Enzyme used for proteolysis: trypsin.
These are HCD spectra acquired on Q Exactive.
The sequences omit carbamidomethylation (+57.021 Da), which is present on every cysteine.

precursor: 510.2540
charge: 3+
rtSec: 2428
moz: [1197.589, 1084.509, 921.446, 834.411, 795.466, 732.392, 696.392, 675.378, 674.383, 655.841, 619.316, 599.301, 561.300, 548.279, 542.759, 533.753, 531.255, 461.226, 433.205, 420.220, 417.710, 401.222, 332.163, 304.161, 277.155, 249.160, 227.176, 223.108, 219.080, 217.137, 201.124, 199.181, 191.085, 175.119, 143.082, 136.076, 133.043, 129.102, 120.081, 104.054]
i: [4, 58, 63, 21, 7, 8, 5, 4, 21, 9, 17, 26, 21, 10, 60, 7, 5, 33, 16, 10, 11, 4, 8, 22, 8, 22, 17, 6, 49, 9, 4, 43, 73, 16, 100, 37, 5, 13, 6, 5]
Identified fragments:
175.119: y1
304.161: y2
433.205: y3
561.300: y4
674.383: y5
834.411: y6
417.710: y6²⁺
921.446: y7
461.226: y7²⁺
1084.509: y8
542.759: y8²⁺
1197.589: y9
599.301: y9²⁺
655.841: y10²⁺
219.080: b2
332.163: b3
533.753: y8-H2O²⁺
191.085: a2
199.181: internal-II-CO
227.176: internal-II
249.160: internal-IY-CO
277.155: internal-IY
104.054: imm(M)
133.043: imm(C(cam))
136.076: imm(Y)
Peptide: SMIIYSCLKEER
Estimated probability: 99%
Elemental formula: C65H109N17O21S2; Calculated monoisotopic mass: 1527.7425 Da; Bonds covered: 10 of 11; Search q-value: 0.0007; Neutral mass: 1527.740 Da; Termini: one end was not made by the enzyme